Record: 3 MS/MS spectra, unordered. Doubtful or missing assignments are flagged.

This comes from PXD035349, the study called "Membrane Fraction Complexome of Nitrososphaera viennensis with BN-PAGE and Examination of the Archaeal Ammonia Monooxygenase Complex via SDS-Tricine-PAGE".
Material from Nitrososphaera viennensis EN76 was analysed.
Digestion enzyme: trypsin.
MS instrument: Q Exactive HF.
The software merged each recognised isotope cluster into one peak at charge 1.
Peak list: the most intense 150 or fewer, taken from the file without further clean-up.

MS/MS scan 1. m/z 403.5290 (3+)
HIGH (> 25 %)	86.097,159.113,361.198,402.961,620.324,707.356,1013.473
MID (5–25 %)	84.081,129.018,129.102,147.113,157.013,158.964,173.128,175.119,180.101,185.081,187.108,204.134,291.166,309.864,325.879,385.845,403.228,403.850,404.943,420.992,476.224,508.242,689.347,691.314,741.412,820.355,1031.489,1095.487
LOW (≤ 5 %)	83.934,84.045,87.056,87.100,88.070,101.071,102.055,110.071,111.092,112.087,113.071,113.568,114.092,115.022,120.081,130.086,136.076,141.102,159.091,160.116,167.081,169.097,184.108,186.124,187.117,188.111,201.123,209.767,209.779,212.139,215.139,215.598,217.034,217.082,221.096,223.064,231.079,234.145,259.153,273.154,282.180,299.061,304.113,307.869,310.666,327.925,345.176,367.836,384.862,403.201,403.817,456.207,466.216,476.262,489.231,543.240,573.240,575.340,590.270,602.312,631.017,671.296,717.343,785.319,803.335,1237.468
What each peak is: immonium L/I at 86.097, y2 at 361.198, immonium K-NH3 at 84.081, y6 at 820.355, y1 at 175.119, y8 at 1095.487, y3 at 476.224, y5 at 691.314, y8-CH4SO at 1031.489, y4 at 590.270, immonium L/I isotope at 87.100, y7-NH3^2+ at 466.216, immonium E at 102.055, immonium E-H2O at 84.045, y6-NH3 at 803.335, immonium N at 87.056, y4-NH3 at 573.240, immonium R-NH3 at 112.087, immonium W at 159.091
Possible peptides: {"IM(ox)KETNDWR": "99%"}
Precursor mass error: -0.3 ppm; Intensity explained: 25%; Species: Nitrososphaera viennensis; Observed mass: 1207.565 Da

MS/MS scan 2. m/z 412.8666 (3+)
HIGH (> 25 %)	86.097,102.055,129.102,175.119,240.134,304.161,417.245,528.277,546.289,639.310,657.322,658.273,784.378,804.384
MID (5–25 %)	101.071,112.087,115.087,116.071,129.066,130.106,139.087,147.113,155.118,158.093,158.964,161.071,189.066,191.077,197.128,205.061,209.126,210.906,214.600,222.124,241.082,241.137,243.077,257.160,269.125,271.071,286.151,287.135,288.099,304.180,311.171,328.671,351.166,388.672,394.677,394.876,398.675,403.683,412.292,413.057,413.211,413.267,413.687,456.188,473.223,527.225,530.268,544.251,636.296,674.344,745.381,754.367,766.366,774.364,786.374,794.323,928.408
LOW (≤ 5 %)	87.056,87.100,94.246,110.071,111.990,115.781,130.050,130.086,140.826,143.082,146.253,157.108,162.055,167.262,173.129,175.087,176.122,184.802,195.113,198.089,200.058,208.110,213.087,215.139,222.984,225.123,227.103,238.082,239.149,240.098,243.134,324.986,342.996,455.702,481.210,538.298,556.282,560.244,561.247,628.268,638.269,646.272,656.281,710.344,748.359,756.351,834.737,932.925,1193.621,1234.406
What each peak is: y1-H2O at 129.102, y4^2+ at 240.134, immonium E at 102.055, immonium Q at 101.071, y1-H2O isotope at 130.106, b6^2+ at 351.166, y1 at 147.113, b5^2+ at 287.135, y1-NH3 at 130.086
Possible peptides: {"KEGEEQGFQGK": "40%"}
Observed mass: 1235.578 Da

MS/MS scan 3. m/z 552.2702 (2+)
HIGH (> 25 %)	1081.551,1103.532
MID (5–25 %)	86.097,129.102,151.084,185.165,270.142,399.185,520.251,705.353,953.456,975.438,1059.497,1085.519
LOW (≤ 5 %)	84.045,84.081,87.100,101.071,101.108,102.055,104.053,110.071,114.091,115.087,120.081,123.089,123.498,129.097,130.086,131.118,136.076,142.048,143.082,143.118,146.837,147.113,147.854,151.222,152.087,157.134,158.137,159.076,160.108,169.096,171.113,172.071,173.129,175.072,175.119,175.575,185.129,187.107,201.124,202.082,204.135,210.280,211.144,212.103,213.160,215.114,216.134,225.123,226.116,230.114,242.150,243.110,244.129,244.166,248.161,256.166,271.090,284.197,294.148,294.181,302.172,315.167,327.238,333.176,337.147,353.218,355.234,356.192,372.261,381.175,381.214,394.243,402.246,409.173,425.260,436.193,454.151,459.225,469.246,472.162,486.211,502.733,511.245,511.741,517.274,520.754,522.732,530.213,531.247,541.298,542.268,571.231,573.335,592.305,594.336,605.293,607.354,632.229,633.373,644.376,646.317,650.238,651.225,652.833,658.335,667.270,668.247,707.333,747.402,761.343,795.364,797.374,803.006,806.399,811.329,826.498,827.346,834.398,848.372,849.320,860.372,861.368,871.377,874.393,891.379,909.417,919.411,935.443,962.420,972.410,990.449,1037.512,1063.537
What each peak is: prec at 1103.532, immonium L/I at 86.097, y8 at 919.411, b2 at 185.129, a2 at 157.134, y9 at 990.449, y7 at 848.372, y6 at 761.343, y1 at 175.119, y6^2+ at 381.175, y5 at 646.317, y3 at 402.246, y4 at 517.274, immonium L/I isotope at 87.100, b3 at 256.166, immonium E at 102.055, b8-H2O at 797.374, immonium E-H2O at 84.045, a2 isotope at 158.137
Possible peptides: {"LAASDEDINR": "90%"}
Precursor mass error: +0.3 ppm; Intensity explained: 34%; Species: Nitrososphaera viennensis; Observed mass: 1102.526 Da